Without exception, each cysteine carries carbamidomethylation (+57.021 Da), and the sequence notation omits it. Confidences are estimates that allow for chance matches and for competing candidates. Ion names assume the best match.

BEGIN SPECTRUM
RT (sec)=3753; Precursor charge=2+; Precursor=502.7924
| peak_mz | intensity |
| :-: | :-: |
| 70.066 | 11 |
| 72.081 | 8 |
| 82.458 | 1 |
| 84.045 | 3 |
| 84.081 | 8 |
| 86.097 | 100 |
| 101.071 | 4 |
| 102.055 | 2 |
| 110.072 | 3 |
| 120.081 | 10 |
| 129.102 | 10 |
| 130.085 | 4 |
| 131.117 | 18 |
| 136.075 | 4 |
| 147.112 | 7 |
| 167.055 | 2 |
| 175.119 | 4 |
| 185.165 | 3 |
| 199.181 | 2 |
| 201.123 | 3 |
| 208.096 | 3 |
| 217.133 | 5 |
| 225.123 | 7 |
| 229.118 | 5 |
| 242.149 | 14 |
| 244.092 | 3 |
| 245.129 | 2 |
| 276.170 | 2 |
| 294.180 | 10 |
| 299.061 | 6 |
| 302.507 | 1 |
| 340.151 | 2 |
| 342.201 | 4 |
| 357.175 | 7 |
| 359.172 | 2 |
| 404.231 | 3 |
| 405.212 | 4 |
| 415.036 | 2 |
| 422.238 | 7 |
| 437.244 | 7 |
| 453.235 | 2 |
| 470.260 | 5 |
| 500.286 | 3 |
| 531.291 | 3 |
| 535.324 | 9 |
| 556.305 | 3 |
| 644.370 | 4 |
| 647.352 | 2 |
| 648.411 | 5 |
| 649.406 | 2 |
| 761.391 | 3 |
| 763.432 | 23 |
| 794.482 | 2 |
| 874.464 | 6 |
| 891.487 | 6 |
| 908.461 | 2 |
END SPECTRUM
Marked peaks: 84.045 immonium Q-NH3 | 84.081 immonium K-NH3 | 86.097 immonium L/I | 101.071 immonium Q | 120.081 immonium F | 129.102 y1-H2O | 130.085 y1-NH3 | 147.112 y1 | 201.123 int DI-CO | 225.123 b2-NH3 | 229.118 int DI | 242.149 b2 | 244.092 int QD | 276.170 y2-H2O | 294.180 y2 | 340.151 b3-NH3 | 342.201 int DIL | 357.175 b3 | 404.231 y3-H2O | 405.212 y3-NH3 | 422.238 y3 | 437.244 y7-H2O(2+) | 453.235 b4-NH3 | 470.260 b4 | 535.324 y4 | 648.411 y5 | 763.432 y6 | 874.464 y7-NH3 | 891.487 y7
Top hit: IQDILQFK
Probability correct: 0.99
Theoretical neutral mass: 1003.5702 Da; Share of listed intensity explained: 73%; Backbone bonds with an ion: 7 of 7; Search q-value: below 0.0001; Neutral mass: 1003.570 Da; Order not fixed by the main ion series: none

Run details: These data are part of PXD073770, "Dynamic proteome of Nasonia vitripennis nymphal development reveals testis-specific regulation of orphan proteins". The origin of the sample is Nasonia vitripennis. Protein digestion was performed with trypsin. The experiment used Q Exactive HF as its mass spectrometer.